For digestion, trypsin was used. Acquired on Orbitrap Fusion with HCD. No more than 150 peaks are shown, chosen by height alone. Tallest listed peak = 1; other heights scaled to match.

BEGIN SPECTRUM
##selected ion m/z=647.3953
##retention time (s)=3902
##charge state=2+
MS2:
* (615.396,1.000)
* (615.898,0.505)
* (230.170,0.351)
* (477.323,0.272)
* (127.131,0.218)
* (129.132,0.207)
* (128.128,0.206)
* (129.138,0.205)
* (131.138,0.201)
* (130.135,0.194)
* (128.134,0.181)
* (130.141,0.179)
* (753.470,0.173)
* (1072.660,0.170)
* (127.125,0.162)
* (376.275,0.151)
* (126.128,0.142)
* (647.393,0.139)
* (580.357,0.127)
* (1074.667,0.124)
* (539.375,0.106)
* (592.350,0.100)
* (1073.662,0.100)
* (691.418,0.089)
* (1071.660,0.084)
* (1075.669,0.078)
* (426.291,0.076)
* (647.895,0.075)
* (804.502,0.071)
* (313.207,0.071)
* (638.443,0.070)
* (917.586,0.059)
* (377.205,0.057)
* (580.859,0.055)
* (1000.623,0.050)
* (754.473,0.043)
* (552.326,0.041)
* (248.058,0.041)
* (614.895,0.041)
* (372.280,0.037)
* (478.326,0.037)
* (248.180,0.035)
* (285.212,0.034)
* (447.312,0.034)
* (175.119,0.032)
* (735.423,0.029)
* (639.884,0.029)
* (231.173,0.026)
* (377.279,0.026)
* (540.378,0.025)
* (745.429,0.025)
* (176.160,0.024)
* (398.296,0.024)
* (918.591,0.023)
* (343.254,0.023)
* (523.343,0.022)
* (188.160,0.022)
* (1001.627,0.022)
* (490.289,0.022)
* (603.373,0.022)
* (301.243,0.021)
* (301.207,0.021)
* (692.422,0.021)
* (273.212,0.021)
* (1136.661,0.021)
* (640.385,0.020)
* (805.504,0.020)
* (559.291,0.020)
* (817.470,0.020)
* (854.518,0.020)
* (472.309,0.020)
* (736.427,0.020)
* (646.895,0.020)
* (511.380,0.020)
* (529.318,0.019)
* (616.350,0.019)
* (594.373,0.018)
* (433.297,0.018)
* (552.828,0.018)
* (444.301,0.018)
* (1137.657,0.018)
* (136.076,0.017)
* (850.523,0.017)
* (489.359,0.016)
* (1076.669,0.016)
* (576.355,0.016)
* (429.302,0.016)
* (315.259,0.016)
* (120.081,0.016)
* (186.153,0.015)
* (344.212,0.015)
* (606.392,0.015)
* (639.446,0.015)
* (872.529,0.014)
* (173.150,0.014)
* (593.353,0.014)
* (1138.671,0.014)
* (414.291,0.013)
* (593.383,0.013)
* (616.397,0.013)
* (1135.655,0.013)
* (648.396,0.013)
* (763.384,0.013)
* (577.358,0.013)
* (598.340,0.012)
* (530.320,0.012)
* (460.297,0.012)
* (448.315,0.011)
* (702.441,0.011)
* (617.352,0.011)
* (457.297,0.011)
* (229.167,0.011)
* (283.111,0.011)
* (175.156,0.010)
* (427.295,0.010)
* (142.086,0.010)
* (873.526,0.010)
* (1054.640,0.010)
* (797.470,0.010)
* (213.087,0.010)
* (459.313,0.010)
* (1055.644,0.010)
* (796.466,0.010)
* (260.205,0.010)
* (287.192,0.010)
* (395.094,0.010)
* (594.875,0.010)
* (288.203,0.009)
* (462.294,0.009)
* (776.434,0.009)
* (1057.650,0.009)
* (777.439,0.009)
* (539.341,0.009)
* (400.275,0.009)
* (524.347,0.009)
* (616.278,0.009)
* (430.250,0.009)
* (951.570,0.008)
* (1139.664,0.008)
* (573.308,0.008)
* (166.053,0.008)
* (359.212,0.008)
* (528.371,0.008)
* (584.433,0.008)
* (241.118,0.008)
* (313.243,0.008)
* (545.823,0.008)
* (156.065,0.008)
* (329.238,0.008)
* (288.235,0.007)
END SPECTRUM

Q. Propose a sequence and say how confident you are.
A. (tmt)-M(ox)LLVDTK(tmt) - 99%

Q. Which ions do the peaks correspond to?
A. 615.396 precursor-CH4SO++ | 615.898 precursor-CH4SO++ isotope | 230.170 cleaved tag | 477.323 y2 | 127.131 tag reporter | 129.132 tag reporter | 128.128 tag reporter | 129.138 tag reporter | 131.138 tag reporter | 130.135 tag reporter | 128.134 tag reporter | 130.141 tag reporter | 753.470 b5-CH4SO | 127.125 tag reporter | 376.275 y1 | 126.128 tag reporter | 647.393 precursor++ | 539.375 b3-CH4SO | 592.350 y3 | 691.418 y4 | 426.291 b2-CH4SO | 647.895 precursor++ isotope | 804.502 y5 | 638.443 b4-CH4SO | 917.586 y6 | 377.205 b1 | 754.473 b5-CH4SO isotope | 478.326 y2 isotope | 231.173 cleaved tag isotope | 377.279 y1 isotope | 540.378 b3-CH4SO isotope | 918.591 y6 isotope | 490.289 b2 | 603.373 b3 | 692.422 y4 isotope | 805.504 y5 isotope | 817.470 b5 | 854.518 b6-CH4SO | 639.446 b4-CH4SO isotope | 593.353 y3 isotope | 616.397 precursor-CH4SO++ 2nd isotope | 648.396 precursor++ 2nd isotope | 460.297 y2-NH3 | 702.441 b4 | 427.295 b2-CH4SO isotope | 459.313 y2-H2O | 462.294 a2

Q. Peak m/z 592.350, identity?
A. m/z: 592.350 | Ion: y3 | Description: the last 3 residues (DTK), charge 1+

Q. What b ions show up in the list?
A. b1, b2, b3, b4 and b5.

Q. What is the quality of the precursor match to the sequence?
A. Calculated m/z 647.3963 implies an error of -1.5 ppm.

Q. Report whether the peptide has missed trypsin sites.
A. The peptide contains none.